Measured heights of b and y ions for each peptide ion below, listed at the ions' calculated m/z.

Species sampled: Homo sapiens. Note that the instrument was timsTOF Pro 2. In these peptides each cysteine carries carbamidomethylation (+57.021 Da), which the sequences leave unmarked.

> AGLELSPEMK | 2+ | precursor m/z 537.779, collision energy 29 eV
242.150	43	b3
278.153	21	y2
371.193	17	b4
484.277	14	b5
504.249	68	y4
571.309	22	b6
591.281	97	y5
704.365	49	y6
797.404	17	b8
833.407	100	y7
946.491	24	y8
1003.513	9	y9

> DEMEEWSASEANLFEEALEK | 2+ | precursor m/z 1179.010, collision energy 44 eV
276.155	91	y2
376.117	72	b3
389.239	86	y3
460.277	83	y4
505.160	40	b4
589.319	59	y5
634.202	58	b5
718.362	51	y6
820.282	45	b6
865.430	52	y7
907.314	95	b7
978.351	69	b8
978.514	100	y8
1065.383	51	b9
1092.557	11	y9
1163.594	85	y10
1194.426	14	b10
1265.463	54	b11
1292.637	35	y11
1379.669	12	y12
1537.738	47	y14

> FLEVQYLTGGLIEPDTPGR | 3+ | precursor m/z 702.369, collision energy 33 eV
261.160	62	b2
321.664	55	y6++
329.193	85	y3
390.202	19	b3
430.241	66	y4
489.271	68	b4
545.268	47	y5
556.291	53	y11++
617.329	46	b5
642.321	73	y6
771.363	100	y7
780.393	28	b6
884.447	52	y8
893.477	39	b7
994.524	57	b8
997.531	40	y9
1054.553	38	y10
1108.567	22	b10
1111.574	37	y11
1212.622	54	y12
1221.651	45	b11

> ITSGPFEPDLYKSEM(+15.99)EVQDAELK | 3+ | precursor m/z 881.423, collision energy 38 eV
215.139	85	b2
359.193	68	b4
460.277	46	y4
575.304	27	y5
603.314	99	b6
647.795	43	y11++
703.362	94	y6
711.843	74	y12++
732.356	69	b7
793.374	29	y13++
802.430	41	y7
829.409	66	b8
849.916	82	y14++
907.430	45	y15++
931.473	13	y8
955.956	51	y16++
1020.478	56	y17++
1034.483	55	b18++
1057.520	60	b10
1078.509	59	y9
1091.996	25	b19++
1094.012	55	y18++
1127.515	85	b20++
1142.538	48	y19++
1171.049	58	y20++
1192.036	13	b21++
1214.565	100	y21++
1220.583	76	b11
1265.089	26	y22++
1294.583	45	y11

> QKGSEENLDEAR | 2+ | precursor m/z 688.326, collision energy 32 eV
246.156	28	y2
375.199	64	y3
530.257	55	b5
717.353	26	y6
773.342	64	b7
846.395	100	y7
975.438	85	y8
1001.453	32	b9
1062.470	29	y9
1119.491	55	y10
1201.533	29	b11
1247.586	31	y11

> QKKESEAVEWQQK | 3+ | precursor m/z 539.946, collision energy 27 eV
275.171	14	y2
403.230	33	y3
409.214	28	y6++
514.298	20	b4
515.264	24	b9++
589.309	40	y4
608.304	26	b10++
672.333	18	b11++
681.338	10	y11++
718.352	100	y5
730.373	4	b6
736.362	16	b12++
745.386	30	y12++
801.410	19	b7
817.420	28	y6
888.457	33	y7
900.479	7	b8

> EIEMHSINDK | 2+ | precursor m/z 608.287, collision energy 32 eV
243.134	43	b2
262.140	49	y2
372.177	80	b3
376.183	51	y3
489.267	58	y4
576.299	100	y5
640.276	33	b5
713.358	49	y6
727.308	56	b6
840.392	31	b7
844.398	82	y7
954.435	36	b8
973.441	79	y8
1069.462	47	b9
1086.525	71	y9

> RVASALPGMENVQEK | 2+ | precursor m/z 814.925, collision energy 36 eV
404.214	91	y3
414.246	91	b4
503.282	23	y4
598.367	92	b6
617.325	77	y5
883.482	87	b9
1012.524	51	b10
1031.483	100	y9
1126.567	42	b11
1225.636	42	b12
1353.694	87	b13
1482.737	25	b14

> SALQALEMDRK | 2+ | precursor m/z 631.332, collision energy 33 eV
272.160	38	b3
303.214	19	y2
400.219	17	b4
418.241	11	y3
471.256	16	b5
549.281	45	y4
584.340	18	b6
678.324	19	y5
713.383	29	b7
791.408	100	y6
844.423	19	b8
862.445	82	y7
959.450	22	b9
990.504	44	y8
1103.588	13	y9
1115.551	14	b10

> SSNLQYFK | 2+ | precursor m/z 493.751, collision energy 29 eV
294.181	35	y2
402.198	53	b4
457.245	100	y3
530.257	33	b5
585.303	69	y4
693.320	32	b6
698.387	41	y5
812.430	50	y6
840.389	18	b7
899.462	35	y7

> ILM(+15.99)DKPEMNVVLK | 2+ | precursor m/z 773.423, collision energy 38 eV
260.197	54	y2
359.265	27	y3
374.211	17	b3
489.238	33	b4
572.377	46	y5
617.333	42	b5
703.417	44	y6
843.428	23	b7
929.512	100	y8
974.469	13	b8
1057.607	35	y9
1088.511	29	b9
1172.634	36	y10
1187.580	44	b10
1286.648	17	b11
1319.670	29	y11
1432.754	19	y12

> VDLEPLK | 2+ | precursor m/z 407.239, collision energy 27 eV
215.103	6	b2
260.197	13	y2
328.187	8	b3
357.250	32	y3
457.229	6	b4
486.292	10	y4
554.282	8	b5
599.376	18	y5
714.403	100	y6